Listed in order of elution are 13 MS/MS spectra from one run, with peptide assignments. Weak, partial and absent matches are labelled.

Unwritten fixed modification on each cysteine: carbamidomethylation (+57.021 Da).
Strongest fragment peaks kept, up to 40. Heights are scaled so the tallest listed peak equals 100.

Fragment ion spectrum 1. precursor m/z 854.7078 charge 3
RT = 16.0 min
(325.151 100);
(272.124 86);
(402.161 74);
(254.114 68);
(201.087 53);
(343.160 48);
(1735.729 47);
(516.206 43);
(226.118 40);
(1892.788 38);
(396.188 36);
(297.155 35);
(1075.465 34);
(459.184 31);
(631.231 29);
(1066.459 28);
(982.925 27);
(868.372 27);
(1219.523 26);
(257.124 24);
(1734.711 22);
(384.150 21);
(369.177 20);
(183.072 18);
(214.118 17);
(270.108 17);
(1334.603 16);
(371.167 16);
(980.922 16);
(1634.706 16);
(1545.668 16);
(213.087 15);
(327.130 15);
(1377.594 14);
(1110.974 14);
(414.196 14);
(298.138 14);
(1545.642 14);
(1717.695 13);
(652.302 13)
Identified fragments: 201.087 b2+, 213.087 PD internal, 214.118 AAA internal, 254.114 b3-H2O+, 257.124 AGQ internal, 270.108 GPD internal, 272.124 b3+, 325.151 b4-H2O+, 327.130 N(+0.98)GGP internal, 343.160 b4+, 384.150 y4-H2O+, 396.188 b5-H2O+, 402.161 y4+, 414.196 b5+, 459.184 y5+, 516.206 y6+, 631.231 y7+, 652.302 b8-H2O+, 1066.459 y22-NH3++, 1334.603 b15-NH3+, 1717.695 y17-NH3+, 1734.711 y17+, 1735.729 y17+ M+1, 1892.788 y19+
Call: EAAAAGQAGTPTTSHSHQDIN(+0.98)GGPDGN
Confidence in the match: strong
Other candidates: none

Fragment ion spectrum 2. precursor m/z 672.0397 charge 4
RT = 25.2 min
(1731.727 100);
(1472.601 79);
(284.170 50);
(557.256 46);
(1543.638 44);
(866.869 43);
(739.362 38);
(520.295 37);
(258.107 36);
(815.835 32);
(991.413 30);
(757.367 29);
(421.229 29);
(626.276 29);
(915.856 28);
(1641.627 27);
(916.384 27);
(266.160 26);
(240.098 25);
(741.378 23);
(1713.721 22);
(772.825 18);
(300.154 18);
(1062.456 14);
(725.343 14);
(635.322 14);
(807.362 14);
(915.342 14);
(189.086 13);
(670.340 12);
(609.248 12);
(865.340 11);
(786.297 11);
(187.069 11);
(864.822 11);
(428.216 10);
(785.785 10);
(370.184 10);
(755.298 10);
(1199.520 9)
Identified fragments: 187.069 GE internal, 189.086 TS internal, 240.098 EQ-H2O internal, 258.107 EQ internal, 266.160 y2-H2O+, 284.170 y2+, 300.154 b3+, 421.229 y3+, 428.216 b4+, 520.295 y4+, 557.256 b5+, 635.322 y5+, 670.340 b6+, 739.362 b7-H2O+, 757.367 b7+, 785.785 y14++, 807.362 y7+, 815.835 y16-H3PO4++, 864.822 y16++, 915.342 y17++, 991.413 y9-H3PO4+, 1062.456 y10-H3PO4+, 1199.520 y11-H3PO4+, 1472.601 y14-H3PO4+, 1543.638 y15-H3PO4+, 1641.627 y15+, 1731.727 y17-H3PO4+
Call: LGEQELSVTSASGEHADS(+79.97)GDDVHHK
Confidence in the match: strong
Other candidates: none

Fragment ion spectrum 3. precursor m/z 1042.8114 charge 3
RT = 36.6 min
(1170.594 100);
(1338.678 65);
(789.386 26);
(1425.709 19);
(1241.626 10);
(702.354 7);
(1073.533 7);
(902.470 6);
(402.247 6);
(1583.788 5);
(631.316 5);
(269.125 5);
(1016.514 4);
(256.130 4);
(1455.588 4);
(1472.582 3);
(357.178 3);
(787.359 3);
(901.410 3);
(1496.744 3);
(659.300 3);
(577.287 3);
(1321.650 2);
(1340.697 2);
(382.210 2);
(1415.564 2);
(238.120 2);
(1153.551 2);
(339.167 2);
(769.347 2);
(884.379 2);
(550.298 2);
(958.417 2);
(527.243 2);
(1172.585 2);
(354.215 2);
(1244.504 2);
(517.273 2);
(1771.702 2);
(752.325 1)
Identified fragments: 238.120 b3-H2O+, 256.130 b3+, 269.125 PGN internal, 339.167 b4-H2O+, 357.178 b4+, 382.210 PGNL internal, 402.247 y3+, 517.273 y4+, 527.243 b6-H2O+, 550.298 PAPGNL internal, 577.287 y11-NH3++, 631.316 y5+, 659.300 b7+, 702.354 y6+, 769.347 b9-H2O+, 787.359 b9+, 789.386 y7+, 884.379 b10-NH3+, 901.410 b10+, 902.470 y8+, 958.417 b11+, 1016.514 y9+, 1073.533 y10+, 1153.551 y11-NH3+, 1170.594 y11+, 1241.626 y12+, 1321.650 y13-NH3+, 1338.678 y13+, 1425.709 y14+, 1455.588 b17-NH3+, 1496.744 y15+, 1583.788 y16+, 1771.702 b21-NH3+
Call: PSATSTNGANGNGN(+0.98)GNGASASPAPGNLSANDNIR
Confidence in the match: weak
Other candidates: PSATSTNGANGN(+0.98)GNGNGASASPAPGNLSANDNIR, very weak; PSATSTNGANGNGNGN(+0.98)GASASPAPGNLSANDNIR, very weak

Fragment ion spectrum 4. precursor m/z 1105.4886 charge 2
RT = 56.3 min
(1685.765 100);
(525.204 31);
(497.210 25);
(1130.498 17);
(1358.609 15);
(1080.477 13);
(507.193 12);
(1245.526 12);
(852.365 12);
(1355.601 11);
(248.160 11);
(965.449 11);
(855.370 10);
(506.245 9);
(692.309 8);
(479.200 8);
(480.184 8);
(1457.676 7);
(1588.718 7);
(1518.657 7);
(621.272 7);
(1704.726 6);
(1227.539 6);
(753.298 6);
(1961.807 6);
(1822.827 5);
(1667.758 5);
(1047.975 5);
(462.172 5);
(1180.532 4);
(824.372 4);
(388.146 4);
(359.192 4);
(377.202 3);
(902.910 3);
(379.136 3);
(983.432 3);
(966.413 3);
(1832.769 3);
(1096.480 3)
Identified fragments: 248.160 y2+, 359.192 y3-H2O+, 377.202 y3+, 388.146 b4+, 497.210 a5+, 506.245 y4+, 507.193 b5-H2O+, 525.204 b5+, 621.272 y5+, 692.309 y6+, 753.298 b7+, 824.372 a8+, 852.365 b8+, 855.370 y7+, 902.910 y15-H2O++, 965.449 b9+, 983.432 y8+, 1047.975 y18++, 1080.477 b10+, 1096.480 precursor-H2O++, 1130.498 y9+, 1227.539 b11+, 1245.526 y10+, 1355.601 b12+, 1358.609 y11+, 1457.676 y12+, 1518.657 b13+, 1588.718 y13+, 1667.758 y14-H2O+, 1685.765 y14+, 1704.726 b15+, 1822.827 y15+
Call: N(+0.98)GNTHPMVIDFQYADEETK
Confidence in the match: very strong
Other candidates: none

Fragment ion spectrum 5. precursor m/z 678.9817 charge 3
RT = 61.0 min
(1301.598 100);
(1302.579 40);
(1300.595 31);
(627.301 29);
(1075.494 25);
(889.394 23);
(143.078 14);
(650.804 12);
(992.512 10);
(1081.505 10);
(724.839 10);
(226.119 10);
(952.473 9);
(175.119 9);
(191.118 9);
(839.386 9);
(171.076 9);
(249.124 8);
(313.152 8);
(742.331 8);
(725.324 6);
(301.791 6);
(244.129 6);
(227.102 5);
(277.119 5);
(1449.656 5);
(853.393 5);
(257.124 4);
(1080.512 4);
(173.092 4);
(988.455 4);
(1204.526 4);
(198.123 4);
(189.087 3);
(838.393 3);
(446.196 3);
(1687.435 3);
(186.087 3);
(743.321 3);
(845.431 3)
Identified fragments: 171.076 TS-H2O internal, 173.092 AT internal, 175.119 y1+, 186.087 GQ internal, 189.087 TS internal, 226.119 b3-H2O+, 227.102 PQ(+0.98) internal, 244.129 b3+, 257.124 GQA internal, 313.152 b4-H2O+, 627.301 y4+, 724.839 y11++, 742.331 y5+, 889.394 y6+, 988.455 y7+, 1075.494 y8+, 1204.526 y9+, 1301.598 y10+
Call: AATSGQAFPQ(+0.98)SVFDHWER
Confidence in the match: moderate
Other candidates: AATSGQ(+0.98)AFPQSVFDHWER, very weak

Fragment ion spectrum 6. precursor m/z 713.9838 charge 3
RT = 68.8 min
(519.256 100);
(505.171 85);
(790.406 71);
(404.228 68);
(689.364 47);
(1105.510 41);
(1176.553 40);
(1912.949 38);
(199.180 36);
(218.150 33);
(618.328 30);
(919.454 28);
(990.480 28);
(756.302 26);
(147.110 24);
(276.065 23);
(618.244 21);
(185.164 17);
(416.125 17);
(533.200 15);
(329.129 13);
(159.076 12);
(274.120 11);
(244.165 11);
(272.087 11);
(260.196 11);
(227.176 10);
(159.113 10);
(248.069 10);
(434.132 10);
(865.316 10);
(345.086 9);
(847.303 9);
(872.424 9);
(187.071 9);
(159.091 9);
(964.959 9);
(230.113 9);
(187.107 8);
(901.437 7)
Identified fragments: 159.076 SA internal, 159.091 imm W, 159.113 SV-CO internal, 187.071 AD internal, 187.107 SV internal, 218.150 y2+, 230.113 SAA internal, 248.069 a2+, 274.120 IC internal, 276.065 b2+, 345.086 b3-H2O+, 404.228 y3+, 416.125 b4-H2O+, 434.132 b4+, 505.171 b5+, 519.256 y4+, 618.328 y5+, 689.364 y6+, 790.406 y7+, 847.303 b8-H2O+, 865.316 b8+, 901.437 y8-H2O+, 919.454 y8+, 990.480 y9+, 1105.510 y10+, 1176.553 y11+
Call: DCSAAICSVADAETAVN(+0.98)WAK
Confidence in the match: very strong
Other candidates: none

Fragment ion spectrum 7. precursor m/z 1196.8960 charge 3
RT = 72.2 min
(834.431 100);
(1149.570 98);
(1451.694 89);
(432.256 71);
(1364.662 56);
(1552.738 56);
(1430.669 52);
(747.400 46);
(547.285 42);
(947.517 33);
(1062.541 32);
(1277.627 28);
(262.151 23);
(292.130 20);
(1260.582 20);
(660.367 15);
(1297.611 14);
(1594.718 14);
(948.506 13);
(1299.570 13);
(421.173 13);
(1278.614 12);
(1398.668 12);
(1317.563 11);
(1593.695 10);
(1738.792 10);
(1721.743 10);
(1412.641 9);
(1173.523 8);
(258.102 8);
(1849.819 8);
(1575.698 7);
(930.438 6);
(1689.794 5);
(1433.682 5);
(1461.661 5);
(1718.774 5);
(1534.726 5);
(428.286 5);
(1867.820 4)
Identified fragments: 262.151 y2+, 292.130 YQ internal, 421.173 YQE internal, 432.256 y4+, 547.285 y5+, 660.367 y6+, 747.400 y7+, 834.431 y8+, 930.438 b7+, 947.517 y9+, 1062.541 y10+, 1149.570 y11+, 1173.523 b9+, 1260.582 b10+, 1277.627 y12+, 1299.570 b11-H2O+, 1317.563 b11+, 1364.662 y13+, 1412.641 b12-H2O+, 1430.669 b12+, 1433.682 y14-H2O+, 1451.694 y14+, 1534.726 y15-H2O+, 1552.738 y15+, 1575.698 b13-H2O+
Call: VIAW(+31.99)QHYNESGIYQEWTSSQSDISSIDGLSR
Confidence in the match: moderate
Other candidates: none

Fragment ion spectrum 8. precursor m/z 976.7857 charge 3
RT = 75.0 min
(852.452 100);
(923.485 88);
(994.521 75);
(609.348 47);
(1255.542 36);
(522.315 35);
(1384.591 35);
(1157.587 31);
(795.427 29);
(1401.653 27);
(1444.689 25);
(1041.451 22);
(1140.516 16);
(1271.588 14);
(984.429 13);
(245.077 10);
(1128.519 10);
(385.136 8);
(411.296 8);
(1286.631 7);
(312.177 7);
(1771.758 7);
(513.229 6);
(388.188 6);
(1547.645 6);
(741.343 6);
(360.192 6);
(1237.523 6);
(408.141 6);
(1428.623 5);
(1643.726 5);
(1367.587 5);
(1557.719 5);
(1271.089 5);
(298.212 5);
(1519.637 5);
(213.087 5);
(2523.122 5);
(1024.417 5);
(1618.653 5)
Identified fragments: 213.087 PD internal, 245.077 DE internal, 312.177 y2+, 360.192 a3+, 385.136 PDGD internal, 388.188 b3+, 408.141 DEY internal, 513.229 PDGDK internal, 522.315 y4+, 609.348 y5+, 795.427 y6+, 852.452 y7+, 923.485 y8+, 994.521 y9+, 1128.519 b10+, 1157.587 y10+, 1271.089 y23++, 1271.588 y23++ M+1, 1286.631 y11+, 1401.653 y12+, 1428.623 b13+, 1771.758 b16+
Call: (-18.01)-EYIPDGDKLDNEGVDEYAAGWSPLHR
Confidence in the match: moderate
Other candidates: none

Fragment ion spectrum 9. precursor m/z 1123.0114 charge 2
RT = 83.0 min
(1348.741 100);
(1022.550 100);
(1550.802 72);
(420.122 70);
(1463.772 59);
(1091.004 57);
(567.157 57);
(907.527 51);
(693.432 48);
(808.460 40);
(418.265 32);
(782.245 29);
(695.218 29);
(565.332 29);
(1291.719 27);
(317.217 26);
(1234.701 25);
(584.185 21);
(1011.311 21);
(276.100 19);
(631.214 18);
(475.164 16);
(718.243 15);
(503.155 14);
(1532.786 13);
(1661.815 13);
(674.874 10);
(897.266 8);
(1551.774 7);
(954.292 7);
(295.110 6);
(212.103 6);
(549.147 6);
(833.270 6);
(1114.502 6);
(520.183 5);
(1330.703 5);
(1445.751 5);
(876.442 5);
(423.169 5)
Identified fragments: 295.110 FM(+15.99) internal, 317.217 y3+, 418.265 y4+, 520.183 b4-CH4SO+, 565.332 y5+, 584.185 b4+, 631.214 b5-CH4SO+, 674.874 y13++, 693.432 y6+, 695.218 b5+, 718.243 b6-CH4SO+, 782.245 b6+, 808.460 y7+, 833.270 b7-CH4SO+, 897.266 b7+, 907.527 y8+, 954.292 b8+, 1011.311 b9+, 1022.550 y9+, 1091.004 precursor-CH4SO++, 1114.502 precursor-NH3++, 1234.701 y11+, 1291.719 y12+, 1348.741 y13+, 1445.751 y14-H2O+, 1463.772 y14+, 1532.786 y15-H2O+, 1550.802 y15+, 1661.815 y16+
Call: CEFM(+15.99)Q(-17.03)SDGGLVDVDKFTGLK
Confidence in the match: very weak
Other candidates: none

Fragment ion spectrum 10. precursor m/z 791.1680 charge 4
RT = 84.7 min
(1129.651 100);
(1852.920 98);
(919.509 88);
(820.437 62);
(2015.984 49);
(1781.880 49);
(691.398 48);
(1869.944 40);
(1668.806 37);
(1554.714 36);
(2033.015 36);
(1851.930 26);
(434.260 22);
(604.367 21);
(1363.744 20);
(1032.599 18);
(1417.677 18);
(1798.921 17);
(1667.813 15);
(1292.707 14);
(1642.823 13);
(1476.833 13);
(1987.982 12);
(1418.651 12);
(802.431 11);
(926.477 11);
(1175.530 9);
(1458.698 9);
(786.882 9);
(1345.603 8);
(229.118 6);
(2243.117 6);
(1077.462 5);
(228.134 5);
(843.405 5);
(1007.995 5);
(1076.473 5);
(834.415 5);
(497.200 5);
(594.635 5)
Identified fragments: 228.134 b2+, 229.118 VE internal, 434.260 y4+, 497.200 b5-H2O+, 604.367 y6+, 691.398 y7+, 786.882 b15++, 802.431 y8-H2O+, 820.437 y8+, 834.415 b16-H2O++, 843.405 b16++, 919.509 y9+, 926.477 b18-H2O++, 1007.995 b19-H2O++, 1032.599 y10+, 1076.473 b11-H2O+, 1077.462 b11-NH3+, 1129.651 y11+, 1175.530 b12-H2O+, 1292.707 y12+, 1363.744 y13+, 1417.677 b14-H2O+, 1418.651 b14-NH3+, 1476.833 y14+, 1554.714 b15-H2O+, 1667.813 b16-H2O+, 1668.806 b16-NH3+, 1781.880 b17-NH3+, 1798.921 b17+, 1851.930 b18-H2O+, 1852.920 b18-NH3+, 1869.944 b18+, 2015.984 b19-NH3+, 2033.015 b19+, 2243.117 b21+
Call: QVN(+0.98)GDVAHNSAVIEHLLAYPIVESGISTVK
Confidence in the match: moderate
Other candidates: QVNGDVAHN(+0.98)SAVIEHLLAYPIVESGISTVK, very weak

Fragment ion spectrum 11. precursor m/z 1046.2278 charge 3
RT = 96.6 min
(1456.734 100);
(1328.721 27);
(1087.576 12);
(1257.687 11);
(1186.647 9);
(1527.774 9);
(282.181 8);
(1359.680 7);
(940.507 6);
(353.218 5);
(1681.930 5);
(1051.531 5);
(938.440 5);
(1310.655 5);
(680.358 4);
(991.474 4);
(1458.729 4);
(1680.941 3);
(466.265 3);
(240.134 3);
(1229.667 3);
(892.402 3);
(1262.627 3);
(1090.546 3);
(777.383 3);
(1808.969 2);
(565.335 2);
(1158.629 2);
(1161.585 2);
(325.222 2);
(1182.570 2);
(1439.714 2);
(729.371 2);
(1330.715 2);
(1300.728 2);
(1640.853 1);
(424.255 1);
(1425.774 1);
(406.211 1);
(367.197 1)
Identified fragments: 240.134 AAP internal, 282.181 PAL internal, 353.218 APAL internal, 367.197 APPT internal, 406.211 y3+, 466.265 PPTAV internal, 565.335 PPTAVV internal, 777.383 y6+, 892.402 y7+, 940.507 b9+, 991.474 y8+, 1087.576 b10+, 1090.546 y9+, 1161.585 y10+, 1186.647 b11+, 1257.687 b12+, 1262.627 y11+, 1300.728 a13+, 1328.721 b13+, 1359.680 y12+, 1425.774 b14+, 1439.714 y13-NH3+, 1456.734 y13+, 1527.774 y14+, 1640.853 y15+, 1680.941 b17+, 1681.930 b17+ M+1, 1808.969 y17+
Call: KLVGNN(+0.98)ALEFVAAPALAPPTAVVDEELMQK
Confidence in the match: weak
Other candidates: KLVGN(+0.98)NALEFVAAPALAPPTAVVDEELMQK, weak

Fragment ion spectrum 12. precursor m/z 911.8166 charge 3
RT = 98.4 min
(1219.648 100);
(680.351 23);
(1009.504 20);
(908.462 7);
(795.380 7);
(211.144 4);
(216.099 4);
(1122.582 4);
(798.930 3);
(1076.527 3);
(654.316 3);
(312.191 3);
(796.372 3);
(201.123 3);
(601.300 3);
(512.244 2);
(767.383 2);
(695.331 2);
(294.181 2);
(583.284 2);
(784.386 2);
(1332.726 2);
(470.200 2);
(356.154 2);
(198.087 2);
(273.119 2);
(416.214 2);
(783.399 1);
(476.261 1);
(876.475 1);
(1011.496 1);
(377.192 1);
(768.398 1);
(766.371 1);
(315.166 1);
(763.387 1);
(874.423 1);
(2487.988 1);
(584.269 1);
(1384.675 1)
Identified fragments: 198.087 NT-H2O internal, 201.123 b2+, 211.144 IP internal, 216.099 NT internal, 273.119 NTG internal, 294.181 TIP-H2O internal, 312.191 TIP internal, 315.166 b3+, 377.192 y2+, 416.214 b4+, 476.261 y3+, 512.244 b5-H2O+, 680.351 y5+, 783.399 b8-H2O+, 784.386 b8-NH3+, 795.380 y6+, 908.462 y7+, 1009.504 y8+, 1219.648 y10+, 1332.726 y11+, 1384.675 b14-NH3+
Call: SLNTNSIALNTGNTIPITLDGFVW(+15.99)R
Confidence in the match: moderate
Other candidates: none

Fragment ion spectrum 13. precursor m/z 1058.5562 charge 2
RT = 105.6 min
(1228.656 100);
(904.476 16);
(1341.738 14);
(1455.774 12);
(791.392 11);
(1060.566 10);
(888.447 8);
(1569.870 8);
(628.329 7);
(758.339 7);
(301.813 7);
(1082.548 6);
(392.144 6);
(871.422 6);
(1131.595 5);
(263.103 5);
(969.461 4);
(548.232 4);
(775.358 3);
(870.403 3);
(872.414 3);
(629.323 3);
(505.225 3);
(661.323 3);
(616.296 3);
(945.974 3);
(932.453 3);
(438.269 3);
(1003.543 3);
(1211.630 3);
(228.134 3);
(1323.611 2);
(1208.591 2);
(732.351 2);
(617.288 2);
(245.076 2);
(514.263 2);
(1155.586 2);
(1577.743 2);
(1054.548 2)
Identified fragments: 228.134 LN internal, 245.076 DE internal, 263.103 FD internal, 392.144 FDE internal, 438.269 y4-H2O+, 505.225 FDEL internal, 548.232 b5+, 628.329 y6+, 661.323 b6+, 758.339 b7-NH3+, 775.358 b7+, 791.392 y7+, 871.422 b8-NH3+, 888.447 b8+, 904.476 y8+, 1003.543 y9+, 1060.566 y10+, 1131.595 y11+, 1211.630 y12-NH3+, 1228.656 y12+, 1341.738 y13+, 1455.774 y14+
Call: GVFDELNLPAGVLYGDD(-18.01)VLK
Confidence in the match: moderate
Other candidates: GVFDELNLPAGVLYGD(-18.01)DVLK, very weak

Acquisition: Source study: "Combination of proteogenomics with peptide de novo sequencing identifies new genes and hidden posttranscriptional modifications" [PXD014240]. Taxonomy: Sordaria macrospora. Experimental condition: strain: R19027 (wild type); genotype: wild type; genome: PRJNA391581; material: mycelium; time: 7 days; medium: BMM liquid medium; method: trypsin digestion, pH 8. The protease used was trypsin.